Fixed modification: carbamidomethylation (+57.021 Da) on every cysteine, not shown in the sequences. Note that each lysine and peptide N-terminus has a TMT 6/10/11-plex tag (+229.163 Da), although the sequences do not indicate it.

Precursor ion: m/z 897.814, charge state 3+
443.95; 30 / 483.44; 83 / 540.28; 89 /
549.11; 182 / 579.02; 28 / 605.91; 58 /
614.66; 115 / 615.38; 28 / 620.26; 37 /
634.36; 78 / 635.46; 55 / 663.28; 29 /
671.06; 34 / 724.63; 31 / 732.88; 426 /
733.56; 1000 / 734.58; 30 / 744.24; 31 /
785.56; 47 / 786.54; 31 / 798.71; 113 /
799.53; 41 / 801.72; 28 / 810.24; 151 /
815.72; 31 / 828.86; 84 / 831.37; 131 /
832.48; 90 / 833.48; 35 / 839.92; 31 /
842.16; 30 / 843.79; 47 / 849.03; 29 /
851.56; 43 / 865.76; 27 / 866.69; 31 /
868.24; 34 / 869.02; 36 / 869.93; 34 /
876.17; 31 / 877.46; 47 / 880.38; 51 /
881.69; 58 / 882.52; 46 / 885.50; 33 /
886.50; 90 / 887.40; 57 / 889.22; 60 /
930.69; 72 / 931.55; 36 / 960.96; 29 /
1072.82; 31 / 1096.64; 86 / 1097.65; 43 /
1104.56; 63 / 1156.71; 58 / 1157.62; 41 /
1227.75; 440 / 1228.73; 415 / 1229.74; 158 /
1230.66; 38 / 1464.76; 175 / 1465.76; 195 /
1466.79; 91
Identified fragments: 831.37 y7, 1156.71 y10, 1464.76 y13, 732.88 y13^2, 798.71 y14^2, 785.56 b6, 886.50 b7, 1096.64 b9, 549.11 b9^2, 1227.75 b10, 540.28 b4-H2O, 786.54 b6 iso1, 832.48 y7 iso1, 887.40 b7 iso1, 1097.65 b9 iso1, 1157.62 y10 iso1, 1228.73 b10 iso1, 1465.76 y13 iso1
Suggested sequence: AVASLNTPLMPPNPEVSPMEVIR
Est. probability: 90%
Share of listed intensity explained: 46%
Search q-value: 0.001
Source protein: Bifunctional epoxide hydrolase 2 (Ephx2, P80299)
Location: 352-374
Neutral mass: 2690.420 Da
Order taken from the database: A1-N6, P8-L9, P11-N13, P14-V16, S17-R23

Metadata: Sampled organism(s): Rattus norvegicus. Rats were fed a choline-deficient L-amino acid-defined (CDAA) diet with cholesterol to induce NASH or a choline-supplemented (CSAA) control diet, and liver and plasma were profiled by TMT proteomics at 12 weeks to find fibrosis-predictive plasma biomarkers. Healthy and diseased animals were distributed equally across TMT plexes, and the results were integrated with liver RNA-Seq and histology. Experimental condition: strain: Han Wistar (RjHan:WI); time: 12 weeks on diet; diet: CDAA and CSAA animals mixed in one TMT plex. The proteins were cleaved with trypsin. Acquired on Orbitrap Fusion Lumos with CID. Expect fragment mass errors of up to 0.5 m/z.